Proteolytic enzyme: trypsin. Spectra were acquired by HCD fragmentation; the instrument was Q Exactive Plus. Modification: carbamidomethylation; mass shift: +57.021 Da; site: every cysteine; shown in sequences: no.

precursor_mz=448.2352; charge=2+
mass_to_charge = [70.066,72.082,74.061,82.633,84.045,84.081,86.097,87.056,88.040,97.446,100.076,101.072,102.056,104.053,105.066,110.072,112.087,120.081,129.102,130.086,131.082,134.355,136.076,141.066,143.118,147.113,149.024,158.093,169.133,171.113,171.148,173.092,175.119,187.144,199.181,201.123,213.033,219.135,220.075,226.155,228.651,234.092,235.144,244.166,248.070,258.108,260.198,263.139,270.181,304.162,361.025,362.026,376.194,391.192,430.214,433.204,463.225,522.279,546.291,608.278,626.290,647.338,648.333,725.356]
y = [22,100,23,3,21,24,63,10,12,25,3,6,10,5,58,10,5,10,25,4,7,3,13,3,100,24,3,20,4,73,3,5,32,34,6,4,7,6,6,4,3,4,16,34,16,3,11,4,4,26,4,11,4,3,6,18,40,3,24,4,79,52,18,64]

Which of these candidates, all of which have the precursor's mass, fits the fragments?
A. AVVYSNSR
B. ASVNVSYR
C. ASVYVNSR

Option: A; peptide: AVVYSNSR.

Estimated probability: 99%
What each peak is:
175.119: y1
376.194: y3
463.225: y4
626.290: y5
725.356: y6
171.113: b2
270.181: b3
158.093: y1-NH3
608.278: y5-H2O
143.118: a2
235.144: internal-VY-CO
263.139: internal-VY
72.082: V immonium
87.056: N immonium
112.087: R-NH3 immonium
136.076: Y immonium